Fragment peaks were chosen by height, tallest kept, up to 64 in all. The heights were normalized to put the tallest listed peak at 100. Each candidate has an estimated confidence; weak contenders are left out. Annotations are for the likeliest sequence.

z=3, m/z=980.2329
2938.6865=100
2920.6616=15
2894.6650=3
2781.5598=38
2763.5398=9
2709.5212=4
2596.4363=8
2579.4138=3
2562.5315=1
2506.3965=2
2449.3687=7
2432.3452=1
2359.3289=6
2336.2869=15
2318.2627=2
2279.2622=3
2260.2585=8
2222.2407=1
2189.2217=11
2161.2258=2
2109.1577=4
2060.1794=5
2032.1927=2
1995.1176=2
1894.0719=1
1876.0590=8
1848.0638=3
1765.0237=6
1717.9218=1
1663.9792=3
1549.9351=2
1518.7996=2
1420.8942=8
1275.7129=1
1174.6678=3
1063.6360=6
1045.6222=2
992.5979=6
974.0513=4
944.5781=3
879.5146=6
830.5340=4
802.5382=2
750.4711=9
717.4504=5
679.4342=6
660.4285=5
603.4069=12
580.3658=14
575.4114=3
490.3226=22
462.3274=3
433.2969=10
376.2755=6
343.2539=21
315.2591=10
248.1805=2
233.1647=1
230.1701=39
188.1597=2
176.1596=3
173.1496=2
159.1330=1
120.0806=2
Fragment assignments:
- 376.2755: y1 +K(+229.16)
- 433.2969: y2 +G
- 580.3658: y3 +F
- 679.4342: y4 +V
- 750.4711: y5 +A
- 879.5146: y6 +E
- 992.5979: y7 +L
- 1063.6360: y8 +A
- 1420.8942: y9 +K(+229.16)
- 1549.9351: y10 +E
- 1663.9792: y11 +N
- 1765.0237: y12 +T
- 1894.0719: y13 +E
- 1995.1176: y14 +T
- 2109.1577: y15 +N
- 2222.2407: y16 +L
- 2279.2622: y17 +G
- 2336.2869: y18 +G
- 2449.3687: y19 +I
- 2596.4363: y20 +F
- 343.2539: b1 +(+229.16)-L
- 490.3226: b2 +F
- 603.4069: b3 +I
- 660.4285: b4 +G
- 717.4504: b5 +G
- 830.5340: b6 +L
- 944.5781: b7 +N
- 1045.6222: b8 +T
- 1174.6678: b9 +E
- 1275.7129: b10 +T
- 1518.7996: b12 +NE
- 1876.0590: b13 +K(+229.16)
- 974.0513: b14 2+ +A
- 2060.1794: b15 +L
- 2189.2217: b16 +E
- 2260.2585: b17 +A
- 2359.3289: b18 +V
- 2506.3965: b19 +F
- 2318.2627: y18-H2O
- 2432.3452: y19-NH3
- 2579.4138: y20-NH3
- 315.2591: a1
- 462.3274: a2
- 575.4114: a3
- 802.5382: a6
- 1848.0638: a13
- 2032.1927: a15
- 2161.2258: a16
- 2938.6865: prec
- 120.0806: imm. F
- 230.1701: tag ion
Matches:
1. (+229.16)-LFIGGLNTETNEK(+229.16)ALEAVFGK(+229.16), 99%
Chemical formula: C126[13C]12H223N28[15N]3O38 | Calculated monoisotopic mass: 2937.6784 Da | Error: -0.5 ppm | Backbone bonds with an ion: 20 of 20 | Species: Homo sapiens | Measured neutral mass: 2937.677 Da

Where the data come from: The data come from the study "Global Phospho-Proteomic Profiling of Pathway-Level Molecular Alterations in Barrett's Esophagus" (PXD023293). Taxon: Homo sapiens. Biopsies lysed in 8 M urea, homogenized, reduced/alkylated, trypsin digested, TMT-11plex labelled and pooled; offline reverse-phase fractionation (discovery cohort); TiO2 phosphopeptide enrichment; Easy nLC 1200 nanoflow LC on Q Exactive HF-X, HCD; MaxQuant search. Recorded for this sample: material: esophageal biopsy; multiplexed: Barrett's esophagus, paired adjacent normal and non-Barrett's control biopsies. Proteins were proteolysed with trypsin. Data acquired on Q Exactive HF-X. These are deconvoluted peaks, so an ion of higher charge, the precursor included, can appear at its 1+ m/z.